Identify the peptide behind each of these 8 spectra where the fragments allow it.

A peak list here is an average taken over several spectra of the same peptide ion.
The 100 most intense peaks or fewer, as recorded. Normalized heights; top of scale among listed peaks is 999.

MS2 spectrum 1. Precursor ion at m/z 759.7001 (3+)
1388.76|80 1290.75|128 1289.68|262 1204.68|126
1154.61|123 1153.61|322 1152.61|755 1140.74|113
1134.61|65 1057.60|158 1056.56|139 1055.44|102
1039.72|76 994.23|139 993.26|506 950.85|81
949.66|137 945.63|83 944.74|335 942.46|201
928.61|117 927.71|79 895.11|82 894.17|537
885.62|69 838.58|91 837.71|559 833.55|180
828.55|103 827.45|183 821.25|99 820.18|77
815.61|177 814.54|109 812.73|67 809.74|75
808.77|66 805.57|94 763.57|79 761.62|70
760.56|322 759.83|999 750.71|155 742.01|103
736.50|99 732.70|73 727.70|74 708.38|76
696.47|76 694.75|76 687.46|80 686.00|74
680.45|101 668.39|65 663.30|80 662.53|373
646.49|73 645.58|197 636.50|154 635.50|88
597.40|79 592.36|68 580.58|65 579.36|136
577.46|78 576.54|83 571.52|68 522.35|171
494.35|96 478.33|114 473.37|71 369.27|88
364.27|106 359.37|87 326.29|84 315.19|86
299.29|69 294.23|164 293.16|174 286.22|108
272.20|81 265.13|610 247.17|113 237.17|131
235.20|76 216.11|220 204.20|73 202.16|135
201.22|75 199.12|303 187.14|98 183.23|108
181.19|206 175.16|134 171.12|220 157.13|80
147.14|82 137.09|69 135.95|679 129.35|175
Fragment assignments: 147.14 (y1); 204.20 (y2); 364.27 (y3); 478.33 (y4); 579.36 (y5); 680.45 (y6); 827.45 (y7); 942.46 (y8); 1055.44 (y9); 1152.61 (y10); 1289.68 (y11); 645.58 (y11 2+); 1388.76 (y12); 837.71 (y15 2+); 894.17 (y16 2+); 944.74 (y17 2+); 993.26 (y18 2+); 662.53 (y18 3+); 293.16 (b2); 668.39 (b12 2+); 187.14 (y2-NH3); 1204.68 (b11-H2O); 265.13 (a2); 135.95 (immonium Y); 828.55 (y7 isotope); 1153.61 (y10 isotope); 1290.75 (y11 isotope)
Sequence: YEPTIGVEVHPLDFTTNC(+57.02)GK
Probability correct: 99%
Modifications: carbamidomethylation on C18
Share of listed intensity explained: 44%
Bond coverage: 16 of 19

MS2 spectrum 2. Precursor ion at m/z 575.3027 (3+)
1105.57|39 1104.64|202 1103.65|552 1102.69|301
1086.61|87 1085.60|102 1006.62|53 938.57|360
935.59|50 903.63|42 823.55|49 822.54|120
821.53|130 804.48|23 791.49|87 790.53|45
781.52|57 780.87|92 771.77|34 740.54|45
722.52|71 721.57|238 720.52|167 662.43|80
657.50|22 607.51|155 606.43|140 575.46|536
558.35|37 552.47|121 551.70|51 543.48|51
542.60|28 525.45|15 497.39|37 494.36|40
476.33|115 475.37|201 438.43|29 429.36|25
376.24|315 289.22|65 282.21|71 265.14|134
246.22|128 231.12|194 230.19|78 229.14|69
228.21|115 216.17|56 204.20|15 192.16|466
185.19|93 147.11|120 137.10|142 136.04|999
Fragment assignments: 147.11 (y1); 289.22 (y3); 376.24 (y4); 475.37 (y5); 606.43 (y6); 935.59 (y9); 1006.62 (y10); 1103.65 (y11); 552.47 (y11 2+); 265.14 (b2); 804.48 (y8-H2O); 1085.60 (y11-H2O); 543.48 (y11-H2O 2+); 607.51 (y12-H2O 2+); 721.57 (y7 or y14-H2O 2+); 136.04 (immonium Y); 1086.61 (y11-H2O isotope); 1104.64 (y11 isotope)
Sequence: YTEVKPALTN(+0.98)MVSAAK
Probability correct: 99%
Modifications: deamidation on N10
Share of listed intensity explained: 47%
Bond coverage: 9 of 15

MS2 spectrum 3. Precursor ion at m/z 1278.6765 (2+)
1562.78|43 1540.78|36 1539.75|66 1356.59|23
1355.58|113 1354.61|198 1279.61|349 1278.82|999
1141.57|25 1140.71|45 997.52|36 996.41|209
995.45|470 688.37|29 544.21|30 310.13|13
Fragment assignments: 995.45 (y9); 1354.61 (y12); 1539.75 (y14); 1140.71 (y22 2+); 688.37 (b7); 996.41 (y9 isotope); 1355.58 (y12 isotope); 1540.78 (y14 isotope)
Sequence: YLGVGVVETVGKPFDPSVHEAISR
Probability correct: 60%
Close rivals: other (40%)

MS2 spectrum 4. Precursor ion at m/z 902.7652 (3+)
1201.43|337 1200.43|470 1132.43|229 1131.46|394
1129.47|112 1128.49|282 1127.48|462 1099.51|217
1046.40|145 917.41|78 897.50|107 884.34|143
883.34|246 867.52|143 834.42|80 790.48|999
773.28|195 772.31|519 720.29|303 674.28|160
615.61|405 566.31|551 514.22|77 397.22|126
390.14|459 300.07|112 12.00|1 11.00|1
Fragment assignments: 390.14 (y4); 720.29 (y7); 883.34 (y8); 1046.40 (y9); 1200.43 (y11); 790.48 (y15 2+); 397.22 (b3); 1127.48 (b10); 1099.51 (a10); 884.34 (y8 isotope); 1128.49 (b10 isotope); 1201.43 (y11 isotope)
Sequence: WPLGWPLGGYPGPQGPYYC(+57.02)AVGADK
Probability correct: 90%
Modifications: carbamidomethylation on C19
Share of listed intensity explained: 57%
Bond coverage: 7 of 24

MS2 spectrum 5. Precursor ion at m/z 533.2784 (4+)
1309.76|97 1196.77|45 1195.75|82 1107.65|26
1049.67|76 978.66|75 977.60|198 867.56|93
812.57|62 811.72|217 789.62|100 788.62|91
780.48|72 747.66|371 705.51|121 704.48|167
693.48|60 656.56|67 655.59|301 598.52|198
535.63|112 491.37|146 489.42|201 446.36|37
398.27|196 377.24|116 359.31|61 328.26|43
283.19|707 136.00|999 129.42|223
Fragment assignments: 977.60 (y7); 489.42 (y7 2+); 1195.75 (y9); 598.52 (y9 2+); 1309.76 (y10); 655.59 (y10 2+); 747.66 (y12 2+); 811.72 (y13 2+); 491.37 (b4-H2O); 283.19 (a2); 136.00 (immonium Y); 1196.77 (y9 isotope)
Sequence: YFPTQALNFAFKDHFKR
Probability correct: 90%
Modifications: none
Share of listed intensity explained: 66%
Bond coverage: 5 of 16

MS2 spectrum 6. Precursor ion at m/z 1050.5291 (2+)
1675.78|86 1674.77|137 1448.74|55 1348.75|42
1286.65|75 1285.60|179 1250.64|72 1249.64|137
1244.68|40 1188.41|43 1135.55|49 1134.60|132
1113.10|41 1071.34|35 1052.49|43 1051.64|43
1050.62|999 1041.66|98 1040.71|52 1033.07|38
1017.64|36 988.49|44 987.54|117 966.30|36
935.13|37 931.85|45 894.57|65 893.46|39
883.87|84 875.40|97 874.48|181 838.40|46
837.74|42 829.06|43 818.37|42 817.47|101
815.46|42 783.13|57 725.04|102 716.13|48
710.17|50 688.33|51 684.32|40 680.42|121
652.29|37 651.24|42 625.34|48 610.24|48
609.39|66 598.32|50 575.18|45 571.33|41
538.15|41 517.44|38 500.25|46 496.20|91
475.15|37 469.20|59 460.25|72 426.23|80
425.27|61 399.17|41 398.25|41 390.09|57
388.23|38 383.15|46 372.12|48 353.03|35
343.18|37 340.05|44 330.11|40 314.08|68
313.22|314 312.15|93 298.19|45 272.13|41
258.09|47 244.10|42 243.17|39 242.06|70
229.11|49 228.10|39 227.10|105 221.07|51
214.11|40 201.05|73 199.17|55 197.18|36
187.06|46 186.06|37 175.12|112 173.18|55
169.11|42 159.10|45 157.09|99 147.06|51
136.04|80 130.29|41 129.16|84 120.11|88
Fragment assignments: 175.12 (y1); 312.15 (y2); 425.27 (y3); 496.20 (y4); 609.39 (y5); 680.42 (y6); 817.47 (y7); 874.48 (y8); 987.54 (y9); 1134.60 (y10); 1249.64 (y11); 625.34 (y11 2+); 1348.75 (y12); 783.13 (y14 2+); 221.07 (b2); 651.24 (b6); 966.30 (b9); 157.09 (y1-H2O); 1041.66 (precursor-H2O 2+); 120.11 (immonium F); 818.37 (y7 isotope); 875.40 (y8 isotope); 988.49 (y9 isotope); 1135.55 (y10 isotope); 1250.64 (y11 isotope)
Sequence: YGLSDDTVDFIGHALALHR
Probability correct: 99%
Modifications: none
Share of listed intensity explained: 29%
Bond coverage: 15 of 18

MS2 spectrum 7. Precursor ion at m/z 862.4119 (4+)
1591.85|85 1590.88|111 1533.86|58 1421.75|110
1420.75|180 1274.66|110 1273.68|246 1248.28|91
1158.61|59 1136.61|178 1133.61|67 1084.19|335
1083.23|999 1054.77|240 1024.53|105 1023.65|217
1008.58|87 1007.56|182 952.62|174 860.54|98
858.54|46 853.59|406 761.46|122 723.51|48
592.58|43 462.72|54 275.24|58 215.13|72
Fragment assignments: 761.46 (y6); 1007.56 (y8); 1136.61 (y9); 1273.68 (y10); 1420.75 (y11); 1533.86 (y12); 1590.88 (y13); 1054.77 (y19 2+); 1083.23 (y20 2+); 1248.28 (y23 2+); 215.13 (b4 2+); 853.59 (b8); 952.62 (b9); 1023.65 (b10); 592.58 (b11 2+); 723.51 (b7-NH3); 1008.58 (y8 isotope); 1024.53 (b10 isotope); 1274.66 (y10 isotope); 1421.75 (y11 isotope); 1591.85 (y13 isotope)
Sequence: WGGKPDVLVAC(+57.02)VGGGSNAMGLFHEFVEDQDVR
Probability correct: 90%
Modifications: carbamidomethylation on C11
Share of listed intensity explained: 84%
Bond coverage: 14 of 31

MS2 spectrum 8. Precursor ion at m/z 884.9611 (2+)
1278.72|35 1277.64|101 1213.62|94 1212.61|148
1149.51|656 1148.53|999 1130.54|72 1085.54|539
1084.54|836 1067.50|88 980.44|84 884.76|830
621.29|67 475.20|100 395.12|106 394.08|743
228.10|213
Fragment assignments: 980.44 (y9); 1148.53 (y11); 394.08 (b3); 621.29 (b5); 1130.54 (y11-H2O); 475.20 (b4-H2O); 395.12 (b3 isotope); 1149.51 (y11 isotope)
Sequence: YTEVKPALTNM(+15.99)VSATK
Probability correct: 60%
Close rivals: other (40%)

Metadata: Organism of origin: Zea mays. Peptides were fragmented with HCD. The fragment scans are low resolution (about ±0.5 m/z).